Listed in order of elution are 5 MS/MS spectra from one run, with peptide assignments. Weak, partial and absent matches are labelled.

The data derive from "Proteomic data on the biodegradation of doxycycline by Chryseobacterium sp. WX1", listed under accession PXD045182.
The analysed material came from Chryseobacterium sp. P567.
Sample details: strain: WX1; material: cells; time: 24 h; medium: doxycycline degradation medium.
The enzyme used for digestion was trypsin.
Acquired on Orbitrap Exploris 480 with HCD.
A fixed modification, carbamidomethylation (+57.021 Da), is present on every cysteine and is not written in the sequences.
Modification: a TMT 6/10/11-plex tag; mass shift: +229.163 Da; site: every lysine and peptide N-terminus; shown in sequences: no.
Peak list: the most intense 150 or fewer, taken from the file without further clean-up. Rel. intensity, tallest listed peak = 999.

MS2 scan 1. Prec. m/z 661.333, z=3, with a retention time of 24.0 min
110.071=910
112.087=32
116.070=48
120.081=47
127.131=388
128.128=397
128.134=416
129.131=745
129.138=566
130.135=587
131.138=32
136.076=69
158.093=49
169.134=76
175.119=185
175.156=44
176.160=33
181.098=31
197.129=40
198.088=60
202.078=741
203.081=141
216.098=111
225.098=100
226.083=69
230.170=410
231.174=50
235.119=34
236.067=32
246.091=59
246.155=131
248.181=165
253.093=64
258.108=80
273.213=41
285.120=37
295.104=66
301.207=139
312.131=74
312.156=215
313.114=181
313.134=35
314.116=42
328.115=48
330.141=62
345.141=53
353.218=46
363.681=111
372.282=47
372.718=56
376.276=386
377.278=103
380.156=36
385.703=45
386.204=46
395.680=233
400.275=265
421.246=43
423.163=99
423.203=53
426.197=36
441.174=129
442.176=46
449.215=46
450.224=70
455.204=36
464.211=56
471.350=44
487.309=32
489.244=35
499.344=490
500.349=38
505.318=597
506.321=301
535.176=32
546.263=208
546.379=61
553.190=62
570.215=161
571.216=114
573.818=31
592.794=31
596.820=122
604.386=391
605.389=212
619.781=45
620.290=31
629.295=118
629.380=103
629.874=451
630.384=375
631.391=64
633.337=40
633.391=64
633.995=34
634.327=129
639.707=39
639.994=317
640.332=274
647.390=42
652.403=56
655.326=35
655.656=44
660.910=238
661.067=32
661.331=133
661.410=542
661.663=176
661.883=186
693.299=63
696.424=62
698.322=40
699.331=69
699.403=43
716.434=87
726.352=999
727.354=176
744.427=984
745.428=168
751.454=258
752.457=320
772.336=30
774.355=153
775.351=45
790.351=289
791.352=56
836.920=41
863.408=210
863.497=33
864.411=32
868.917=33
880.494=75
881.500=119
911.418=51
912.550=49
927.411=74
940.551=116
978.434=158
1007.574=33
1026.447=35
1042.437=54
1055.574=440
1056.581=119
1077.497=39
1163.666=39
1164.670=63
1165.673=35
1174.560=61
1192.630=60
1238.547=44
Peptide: AVVMNPVDHPM[Oxidation]GGGE[Methyl]GR (85%)
Modified residues: oxidation on M11 and methylation on E15
Formula: C80[13C]4H137N24[15N]O26S2
Bonds covered: 12 of 16
Order taken from the database: P6-V7, G13-G16
Fragment matches: 110.071 (immonium H), 112.087 (immonium R-NH3), 127.131 (reporter), 128.128 (reporter), 128.134 (reporter), 129.131 (reporter), 129.138 (reporter), 130.135 (reporter), 131.138 (reporter), 158.093 (y1-NH3), 175.119 (y1), 230.170 (cleaved tag), 231.174 (cleaved tag M+1), 258.108 (GGE[Methyl] internal), 273.213 (a1), 301.207 (b1), 312.156 (PVD internal), 363.681 (y8-CH4SO(2+)), 372.282 (a2), 395.680 (y8(2+)), 400.275 (b2), 426.197 (NPVD internal), 449.215 (PVDH internal), 455.204 (y9-H2O(2+)), 464.211 (y9(2+)), 471.350 (a3), 489.244 (y5), 499.344 (b3), 500.349 (b3 M+1), 546.263 (y6), 596.820 (b9(2+)), 619.781 (y12(2+)), 629.295 (y7-CH4SO), 630.384 (b4), 631.391 (b4 M+1), 639.994 (prec-CH4SO(3+)), 640.332 (prec-CH4SO(3+) M+1), 655.326 (prec-H2O(3+)), 655.656 (prec-H2O(3+) M+1), 661.331 (prec(3+)), 661.663 (prec(3+) M+1), 693.299 (y7), 716.434 (a5), 726.352 (y8-CH4SO), 727.354 (y8-CH4SO M+1), 744.427 (b5), 745.428 (b5 M+1), 772.336 (y8-H2O), 790.351 (y8), 791.352 (y8 M+1), 863.408 (y9-CH4SO), 864.411 (y9-CH4SO M+1), 912.550 (a7), 927.411 (y9), 940.551 (b7), 978.434 (y10-CH4SO), 1042.437 (y10), 1055.574 (b8), 1056.581 (b8 M+1), 1174.560 (y12-CH4SO), 1192.630 (b9), 1238.547 (y12)

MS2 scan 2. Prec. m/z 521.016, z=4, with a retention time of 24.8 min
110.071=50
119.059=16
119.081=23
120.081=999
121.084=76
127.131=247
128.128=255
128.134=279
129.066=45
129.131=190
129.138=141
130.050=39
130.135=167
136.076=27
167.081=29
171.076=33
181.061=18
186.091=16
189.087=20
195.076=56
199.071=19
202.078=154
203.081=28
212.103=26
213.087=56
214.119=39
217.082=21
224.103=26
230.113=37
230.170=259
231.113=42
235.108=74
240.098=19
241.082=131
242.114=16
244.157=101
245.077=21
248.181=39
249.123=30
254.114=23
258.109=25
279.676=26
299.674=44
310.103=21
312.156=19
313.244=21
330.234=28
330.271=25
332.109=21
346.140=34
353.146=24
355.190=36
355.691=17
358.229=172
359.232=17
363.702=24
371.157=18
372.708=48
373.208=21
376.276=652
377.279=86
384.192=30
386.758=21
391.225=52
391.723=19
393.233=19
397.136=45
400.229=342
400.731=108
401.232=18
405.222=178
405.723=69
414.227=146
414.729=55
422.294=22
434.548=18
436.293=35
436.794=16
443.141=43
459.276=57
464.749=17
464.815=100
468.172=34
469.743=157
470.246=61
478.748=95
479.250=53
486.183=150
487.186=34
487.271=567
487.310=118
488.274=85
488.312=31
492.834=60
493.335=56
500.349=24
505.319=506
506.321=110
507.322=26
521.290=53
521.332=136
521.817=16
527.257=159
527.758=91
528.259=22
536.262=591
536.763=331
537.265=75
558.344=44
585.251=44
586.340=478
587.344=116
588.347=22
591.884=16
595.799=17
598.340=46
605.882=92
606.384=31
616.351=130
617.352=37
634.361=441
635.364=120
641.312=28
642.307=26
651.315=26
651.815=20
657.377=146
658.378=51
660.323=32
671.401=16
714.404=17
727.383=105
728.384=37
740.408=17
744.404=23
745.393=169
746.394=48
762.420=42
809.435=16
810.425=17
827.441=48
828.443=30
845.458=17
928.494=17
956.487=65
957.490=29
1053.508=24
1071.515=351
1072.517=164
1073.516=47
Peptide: QEVAT[Dehydrated]SEDFTQEEK (50%); else QEVATS[Dehydrated]EDFTQEEK (35%)
The doubt is over which residue is modified.
Fragment matches (best match): 120.081 (immonium F), 121.084 (immonium F M+1), 127.131 (reporter), 128.128 (reporter), 128.134 (reporter), 129.131 (reporter), 129.138 (reporter), 130.135 (reporter), 171.076 (T[Dehydrated]S internal), 189.087 (SE-CO internal), 199.071 (SE-H2O internal), 212.103 (TQ-H2O internal), 217.082 (SE internal), 224.103 (AT[Dehydrated]S-H2O internal), 230.113 (TQ internal), 230.170 (cleaved tag), 231.113 (FT-H2O internal), 240.098 (QE-H2O internal), 242.114 (AT[Dehydrated]S internal), 244.157 (y2-H2O(2+)), 245.077 (ED internal), 249.123 (FT internal), 258.109 (QE internal), 330.234 (a1), 332.109 (SED internal), 358.229 (b1), 359.232 (b1 M+1), 371.157 (AT[Dehydrated]SE internal), 372.708 (y4-H2O(2+)), 373.208 (y4-H2O(2+) M+1), 376.276 (y1), 377.279 (y1 M+1), 459.276 (a2), 487.271 (b2), 487.310 (y2-H2O), 488.274 (b2 M+1), 488.312 (y2-H2O M+1), 505.319 (y2), 506.321 (y2 M+1), 507.322 (y2 M+2), 558.344 (a3), 586.340 (b3), 587.344 (b3 M+1), 588.347 (b3 M+2), 616.351 (y3-H2O), 617.352 (y3-H2O M+1), 634.361 (y3), 635.364 (y3 M+1), 657.377 (b4), 658.378 (b4 M+1), 740.408 (b5), 744.404 (y4-H2O), 745.393 (y4-NH3), 746.394 (y4-NH3 M+1), 762.420 (y4), 809.435 (b6-H2O), 810.425 (b6-NH3), 827.441 (b6), 828.443 (b6 M+1), 845.458 (y5-H2O), 928.494 (a7), 956.487 (b7), 957.490 (b7 M+1), 1053.508 (b8-H2O), 1071.515 (b8), 1072.517 (b8 M+1), 1073.516 (b8 M+2)

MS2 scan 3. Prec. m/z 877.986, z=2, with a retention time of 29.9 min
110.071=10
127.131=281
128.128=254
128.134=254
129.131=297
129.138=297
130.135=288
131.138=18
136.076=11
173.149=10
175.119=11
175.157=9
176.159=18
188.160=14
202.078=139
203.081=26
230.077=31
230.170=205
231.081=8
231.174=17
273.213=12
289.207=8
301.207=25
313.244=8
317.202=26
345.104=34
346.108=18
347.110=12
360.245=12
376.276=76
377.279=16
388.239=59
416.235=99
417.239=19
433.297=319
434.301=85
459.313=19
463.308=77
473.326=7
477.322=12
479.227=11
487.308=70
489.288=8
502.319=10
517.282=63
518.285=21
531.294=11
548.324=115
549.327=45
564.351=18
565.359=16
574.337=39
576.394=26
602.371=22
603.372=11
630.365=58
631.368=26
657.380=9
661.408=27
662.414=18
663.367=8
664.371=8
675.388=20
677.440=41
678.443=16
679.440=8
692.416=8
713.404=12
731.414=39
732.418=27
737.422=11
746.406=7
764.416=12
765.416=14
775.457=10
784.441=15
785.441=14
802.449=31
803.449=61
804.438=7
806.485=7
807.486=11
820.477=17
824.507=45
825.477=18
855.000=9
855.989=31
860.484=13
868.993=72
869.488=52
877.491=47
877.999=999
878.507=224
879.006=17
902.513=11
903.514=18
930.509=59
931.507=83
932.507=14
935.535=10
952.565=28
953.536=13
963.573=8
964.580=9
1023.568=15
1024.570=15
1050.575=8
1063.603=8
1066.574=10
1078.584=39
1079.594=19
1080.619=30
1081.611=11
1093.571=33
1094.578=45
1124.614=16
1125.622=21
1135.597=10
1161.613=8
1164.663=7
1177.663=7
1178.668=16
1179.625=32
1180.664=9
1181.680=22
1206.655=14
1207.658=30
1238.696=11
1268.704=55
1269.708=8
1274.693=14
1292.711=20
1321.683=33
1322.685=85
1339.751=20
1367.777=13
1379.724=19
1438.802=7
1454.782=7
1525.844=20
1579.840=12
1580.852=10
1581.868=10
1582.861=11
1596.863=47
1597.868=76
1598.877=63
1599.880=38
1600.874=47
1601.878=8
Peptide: ADTITAQYIN[Deamidated]GK selected as M+1 (90%)
Modified residues: deamidation on N10
Formula: C72[13C]8H130N16[15N]2O25
Bonds covered: 11 of 11
Order taken from the database: none
Fragment matches: 127.131 (reporter), 128.128 (reporter), 128.134 (reporter), 129.131 (reporter), 129.138 (reporter), 130.135 (reporter), 131.138 (reporter), 136.076 (immonium Y), 230.170 (cleaved tag), 231.174 (cleaved tag M+1), 273.213 (a1), 301.207 (b1), 376.276 (y1), 377.279 (y1 M+1), 388.239 (a2), 416.235 (b2), 417.239 (b2 M+1), 433.297 (y2), 434.301 (y2 M+1), 489.288 (a3), 517.282 (b3), 518.285 (b3 M+1), 531.294 (y3-NH3), 548.324 (y3), 549.327 (y3 M+1), 602.371 (a4), 603.372 (a4 M+1), 630.365 (b4), 631.368 (b4 M+1), 661.408 (y4), 662.414 (y4 M+1), 713.404 (b5-H2O), 731.414 (b5), 732.418 (b5 M+1), 784.441 (b6-H2O), 785.441 (b6-H2O M+1), 802.449 (b6), 803.449 (b6 M+1), 877.491 (prec(2+)), 877.999 (prec(2+) M+1), 878.507 (prec(2+) M+2), 879.006 (prec(2+) M+3), 902.513 (a7), 903.514 (a7 M+1), 930.509 (b7), 931.507 (b7 M+1), 932.507 (b7 M+2), 1023.568 (y7), 1024.570 (y7 M+1), 1093.571 (b8), 1094.578 (b8 M+1), 1124.614 (y8), 1125.622 (y8 M+1), 1178.668 (a9), 1206.655 (b9), 1207.658 (b9 M+1), 1321.683 (b10), 1322.685 (b10 M+1)

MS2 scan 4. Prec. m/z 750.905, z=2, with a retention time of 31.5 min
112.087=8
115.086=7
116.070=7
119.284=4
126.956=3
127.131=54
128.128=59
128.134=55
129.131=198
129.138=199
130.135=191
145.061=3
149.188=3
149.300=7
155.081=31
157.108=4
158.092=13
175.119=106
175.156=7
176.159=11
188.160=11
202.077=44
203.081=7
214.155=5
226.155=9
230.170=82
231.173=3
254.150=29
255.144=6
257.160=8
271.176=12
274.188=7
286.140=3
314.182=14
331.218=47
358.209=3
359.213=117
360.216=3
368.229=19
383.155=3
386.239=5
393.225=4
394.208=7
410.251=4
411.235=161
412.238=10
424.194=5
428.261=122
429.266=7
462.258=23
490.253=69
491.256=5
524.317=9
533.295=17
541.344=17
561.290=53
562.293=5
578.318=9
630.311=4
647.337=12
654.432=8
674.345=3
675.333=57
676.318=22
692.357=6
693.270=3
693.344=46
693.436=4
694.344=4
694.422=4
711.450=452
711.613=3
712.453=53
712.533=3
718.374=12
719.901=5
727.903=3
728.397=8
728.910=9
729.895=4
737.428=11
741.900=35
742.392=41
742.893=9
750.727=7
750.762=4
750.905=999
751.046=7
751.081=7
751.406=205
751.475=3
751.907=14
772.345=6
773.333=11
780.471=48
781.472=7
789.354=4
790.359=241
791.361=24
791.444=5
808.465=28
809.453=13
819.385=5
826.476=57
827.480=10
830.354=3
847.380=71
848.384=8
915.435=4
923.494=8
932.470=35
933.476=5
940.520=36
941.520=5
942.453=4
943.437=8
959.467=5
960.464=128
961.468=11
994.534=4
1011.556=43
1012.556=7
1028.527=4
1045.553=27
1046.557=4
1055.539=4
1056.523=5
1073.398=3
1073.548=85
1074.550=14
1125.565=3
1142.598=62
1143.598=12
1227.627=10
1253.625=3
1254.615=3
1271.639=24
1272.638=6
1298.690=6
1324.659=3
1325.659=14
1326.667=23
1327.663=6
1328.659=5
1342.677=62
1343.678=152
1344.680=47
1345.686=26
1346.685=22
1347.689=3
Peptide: EMANN[Deamidated]GLIPGVR (99%)
Modified residues: deamidation on N5
Formula: C61[13C]4H110N17[15N]O20S
Bonds covered: 10 of 11
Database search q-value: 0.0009
Protein: Small ribosomal subunit protein uS14 (rpsN, A0A0N0IVA5)
Order taken from the database: P9-G10
Fragment matches: 112.087 (immonium R-NH3), 127.131 (reporter), 128.128 (reporter), 128.134 (reporter), 129.131 (reporter), 129.138 (reporter), 130.135 (reporter), 155.081 (PG internal), 157.108 (y1-H2O), 158.092 (y1-NH3), 175.119 (y1), 230.170 (cleaved tag), 231.173 (cleaved tag M+1), 254.150 (PGV internal), 257.160 (y2-NH3), 274.188 (y2), 286.140 (N[Deamidated]GL internal), 314.182 (y3-NH3), 331.218 (a1), 359.213 (b1), 360.216 (b1 M+1), 410.251 (y4-H2O), 411.235 (y4-NH3), 412.238 (y4-NH3 M+1), 428.261 (y4), 429.266 (y4 M+1), 462.258 (a2), 490.253 (b2), 491.256 (b2 M+1), 524.317 (y5-NH3), 533.295 (a3), 541.344 (y5), 561.290 (b3), 562.293 (b3 M+1), 647.337 (a4), 654.432 (y6), 675.333 (b4), 694.422 (y7-NH3), 711.450 (y7), 712.453 (y7 M+1), 741.900 (prec-H2O(2+)), 742.392 (prec-NH3(2+)), 742.893 (prec-NH3(2+) M+1), 750.905 (prec(2+)), 751.406 (prec(2+) M+1), 751.907 (prec(2+) M+2), 772.345 (b5-H2O), 773.333 (b5-NH3), 790.359 (b5), 791.361 (b5 M+1), 809.453 (y8-NH3), 819.385 (a6), 826.476 (y8), 827.480 (y8 M+1), 830.354 (b6-NH3), 847.380 (b6), 848.384 (b6 M+1), 923.494 (y9-NH3), 932.470 (a7), 933.476 (a7 M+1), 940.520 (y9), 941.520 (y9 M+1), 942.453 (b7-H2O), 943.437 (b7-NH3), 960.464 (b7), 961.468 (b7 M+1), 994.534 (y10-NH3), 1011.556 (y10), 1012.556 (y10 M+1), 1045.553 (a8), 1046.557 (a8 M+1), 1055.539 (b8-H2O), 1056.523 (b8-NH3), 1073.548 (b8), 1074.550 (b8 M+1), 1125.565 (y11-NH3), 1142.598 (y11), 1143.598 (y11 M+1), 1227.627 (b10)

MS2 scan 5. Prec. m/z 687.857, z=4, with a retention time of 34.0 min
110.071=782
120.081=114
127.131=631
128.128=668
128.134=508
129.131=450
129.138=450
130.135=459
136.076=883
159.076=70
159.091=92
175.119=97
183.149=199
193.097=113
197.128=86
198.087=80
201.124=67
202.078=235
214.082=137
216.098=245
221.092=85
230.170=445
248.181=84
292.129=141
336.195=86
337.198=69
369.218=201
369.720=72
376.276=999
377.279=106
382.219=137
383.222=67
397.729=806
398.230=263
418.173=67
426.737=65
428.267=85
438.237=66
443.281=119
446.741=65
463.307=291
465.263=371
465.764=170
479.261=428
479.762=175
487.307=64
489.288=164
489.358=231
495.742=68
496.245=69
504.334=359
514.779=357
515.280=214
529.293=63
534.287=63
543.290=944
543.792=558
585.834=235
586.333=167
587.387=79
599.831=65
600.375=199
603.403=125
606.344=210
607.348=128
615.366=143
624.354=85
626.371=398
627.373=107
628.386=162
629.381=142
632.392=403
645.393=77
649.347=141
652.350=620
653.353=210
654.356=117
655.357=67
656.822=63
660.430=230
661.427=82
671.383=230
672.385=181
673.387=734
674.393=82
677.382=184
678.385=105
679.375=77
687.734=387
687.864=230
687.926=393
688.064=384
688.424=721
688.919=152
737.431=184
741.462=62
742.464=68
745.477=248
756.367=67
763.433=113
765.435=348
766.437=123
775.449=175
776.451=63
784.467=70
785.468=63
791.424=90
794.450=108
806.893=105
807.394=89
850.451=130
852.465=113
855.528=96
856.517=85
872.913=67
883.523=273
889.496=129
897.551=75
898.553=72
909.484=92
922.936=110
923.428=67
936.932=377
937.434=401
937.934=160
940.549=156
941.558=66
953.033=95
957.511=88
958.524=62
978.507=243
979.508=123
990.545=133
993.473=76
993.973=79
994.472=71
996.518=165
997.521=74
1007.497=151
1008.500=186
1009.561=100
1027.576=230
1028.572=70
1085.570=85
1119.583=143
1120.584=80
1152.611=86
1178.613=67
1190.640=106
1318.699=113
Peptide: GTTYLSGSVGYSQVETNN[Deamidated]GNLK (98%)
Modified residues: deamidation on N18
Formula: C113[13C]8H192N28[15N]2O42
Bonds covered: 15 of 21
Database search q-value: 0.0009
Protein: Porin family protein (EU348_02495, A0A411DI92)
Order taken from the database: G1-T3, V9-G10, Y11-V14
Fragment matches: 127.131 (reporter), 128.128 (reporter), 128.134 (reporter), 129.131 (reporter), 129.138 (reporter), 130.135 (reporter), 136.076 (immonium Y), 230.170 (cleaved tag), 376.276 (y1), 377.279 (y1 M+1), 489.288 (b3), 489.358 (y2), 603.403 (y3), 624.354 (a4), 652.350 (b4), 653.353 (b4 M+1), 654.356 (b4 M+2), 655.357 (b4 M+3), 660.430 (y4), 765.435 (b5), 766.437 (b5 M+1), 775.449 (y5), 776.451 (y5 M+1), 852.465 (b6), 889.496 (y6), 909.484 (b7), 978.507 (b8-H2O), 979.508 (b8-H2O M+1), 990.545 (y7), 996.518 (b8), 997.521 (b8 M+1), 1119.583 (y8), 1120.584 (y8 M+1), 1152.611 (b10)